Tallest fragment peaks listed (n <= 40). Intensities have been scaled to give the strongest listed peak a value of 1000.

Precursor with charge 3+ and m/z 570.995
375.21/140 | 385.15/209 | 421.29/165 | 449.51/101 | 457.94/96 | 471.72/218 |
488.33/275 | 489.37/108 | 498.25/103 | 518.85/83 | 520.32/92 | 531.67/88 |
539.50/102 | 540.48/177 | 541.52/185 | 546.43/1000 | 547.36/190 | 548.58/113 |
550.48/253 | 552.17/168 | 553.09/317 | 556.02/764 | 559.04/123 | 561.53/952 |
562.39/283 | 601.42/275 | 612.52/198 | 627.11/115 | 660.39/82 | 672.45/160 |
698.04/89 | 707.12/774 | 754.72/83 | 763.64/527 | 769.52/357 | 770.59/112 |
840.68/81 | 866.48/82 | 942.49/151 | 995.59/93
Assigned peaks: {"375.21": "y3", "385.15": "y7++", "421.29": "b6++", "471.72": "b7++ or y12+++", "488.33": "y4", "489.37": "y4 M+1", "520.32": "b8++", "556.02": "b9++", "601.42": "y5", "612.52": "b10++", "627.11": "y11++", "672.45": "y6", "707.12": "y12++", "763.64": "y13++", "769.52": "y7", "770.59": "y7 M+1", "942.49": "b7"}
Candidate: [+57.0215]-KLC[+57.0215]RPETPAIIVTR 0.55; alternatively K[+57.0215]LC[+57.0215]RPETPAIIVTR 0.35
Protein match: HPr kinase/phosphorylase (hprK, A6QF68)
Location: 75-88
Taxon: Staphylococcus aureus
Neutral mass: 1709.963 Da

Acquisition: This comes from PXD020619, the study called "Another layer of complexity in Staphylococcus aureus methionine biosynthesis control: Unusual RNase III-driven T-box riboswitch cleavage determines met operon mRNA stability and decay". Biological source: Staphylococcus aureus subsp. aureus str. Newman. Conditions of this sample: strain: Newman; material: cells; medium: chemically defined medium without methionine; treatment: methionine addition after methionine deprivation; dose: 10 mM methionine; time: 240 min after methionine addition; method: Orbitrap Elite, label-free. Protein cleavage by trypsin. Fragmented by CID. MS2 resolution: low (0.5 m/z tolerance).